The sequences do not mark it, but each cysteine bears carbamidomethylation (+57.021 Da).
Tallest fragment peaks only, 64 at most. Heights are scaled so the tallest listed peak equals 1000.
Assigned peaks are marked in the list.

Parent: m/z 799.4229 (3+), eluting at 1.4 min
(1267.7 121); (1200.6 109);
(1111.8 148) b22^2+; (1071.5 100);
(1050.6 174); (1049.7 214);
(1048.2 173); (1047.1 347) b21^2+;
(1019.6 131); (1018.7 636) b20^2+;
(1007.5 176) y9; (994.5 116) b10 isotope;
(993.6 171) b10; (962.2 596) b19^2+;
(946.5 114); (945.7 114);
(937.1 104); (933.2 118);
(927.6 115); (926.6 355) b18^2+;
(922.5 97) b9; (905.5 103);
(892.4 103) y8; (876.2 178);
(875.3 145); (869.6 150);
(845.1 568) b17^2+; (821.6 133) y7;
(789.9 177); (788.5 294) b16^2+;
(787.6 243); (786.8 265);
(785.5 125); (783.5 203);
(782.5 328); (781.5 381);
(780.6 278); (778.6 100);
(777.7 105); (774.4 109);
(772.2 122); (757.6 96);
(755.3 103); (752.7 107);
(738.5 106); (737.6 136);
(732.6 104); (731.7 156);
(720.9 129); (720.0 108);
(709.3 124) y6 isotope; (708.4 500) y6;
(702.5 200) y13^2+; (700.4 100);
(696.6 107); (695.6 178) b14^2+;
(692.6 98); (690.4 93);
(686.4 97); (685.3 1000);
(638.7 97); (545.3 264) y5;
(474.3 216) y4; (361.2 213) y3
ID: AIIPVHYAGAPADLDAIYALGER
Estimated probability: 50%
Competing matches: AIIPVHYAGAPADLDALYALGER [50%]

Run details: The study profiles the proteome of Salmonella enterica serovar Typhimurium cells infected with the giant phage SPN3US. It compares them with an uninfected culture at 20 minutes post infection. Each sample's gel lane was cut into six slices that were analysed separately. The digestion used trypsin. Measured on LTQ Orbitrap Velos. Low-resolution MS/MS; allow 0.5 m/z on fragment masses.